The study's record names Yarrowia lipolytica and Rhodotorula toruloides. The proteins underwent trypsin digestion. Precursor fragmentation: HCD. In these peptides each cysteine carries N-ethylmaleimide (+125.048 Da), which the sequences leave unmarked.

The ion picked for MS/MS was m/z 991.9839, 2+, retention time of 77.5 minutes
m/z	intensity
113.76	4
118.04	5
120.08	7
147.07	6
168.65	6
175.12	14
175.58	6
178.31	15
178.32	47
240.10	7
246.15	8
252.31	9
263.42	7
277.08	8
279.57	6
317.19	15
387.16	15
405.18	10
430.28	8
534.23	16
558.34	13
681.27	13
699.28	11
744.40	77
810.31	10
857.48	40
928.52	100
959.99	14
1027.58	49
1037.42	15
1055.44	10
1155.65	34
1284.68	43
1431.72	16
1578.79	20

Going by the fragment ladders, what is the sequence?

Given a precursor m/z of 991.9839 and a charge of 2+, the neutral mass equals 1981.953 Da.

We read the y series from the C-terminus, starting from water plus a proton (19.018):
y1 175.12: +156.10 = R
y2 246.15: +71.03 = A
y3 317.19: +71.04 = A
y4 430.28: +113.09 = L/I
y5 558.34: +128.06 = Q
y ion 744.40: +186.06 = perhaps W, or A + D, or E + G (order unknown)
y ion 857.48: +113.08 = L/I
y ion 928.52: +71.04 = A
y ion 1027.58: +99.06 = V
y ion 1155.65: +128.07 = Q
y ion 1284.68: +129.03 = E
y ion 1431.72: +147.04 = M(+15.99)
y ion 1578.79: +147.07 = F
The whole peptide (MH+) lies 404.17 above the last y ion, matching residues left unassigned

b series, reading in from the N-terminus, initial value a proton (1.007):
b ion 405.18: +404.17 = residues left unassigned
b ion 699.28: +294.10 = perhaps F + M(+15.99), or M + Y (order unknown)
b ion 1055.44: +356.16 = perhaps C(+125.05) + K (order unknown)

Combined: [404.17]FM(+15.99)EQVAL[186.06]QLAAR. These steps give only the mass of each gap. I and L are not distinguished.

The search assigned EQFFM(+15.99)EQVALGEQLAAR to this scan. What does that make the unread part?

The gap of 404.17 is EQF, calculated 404.170.
The gap of 186.06 is GE, calculated 186.064.
Whole peptide: calculated 1981.957 Da, measured 1981.953.

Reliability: 99%
Marked peaks:
  120.08 immonium F
  175.12 y1
  240.10 b2-H2O
  246.15 y2
  277.08 internal M(+15.99)E
  317.19 y3
  387.16 b3-H2O
  405.18 b3
  430.28 y4
  534.23 b4-H2O
  558.34 y5
  681.27 b5-H2O
  699.28 b5
  744.40 y7
  810.31 b6-H2O
  857.48 y8
  928.52 y9
  959.99 precursor-CH4SO²⁺
  1027.58 y10
  1037.42 b8-H2O
  1055.44 b8
  1155.65 y11
  1284.68 y12
  1431.72 y13
  1578.79 y14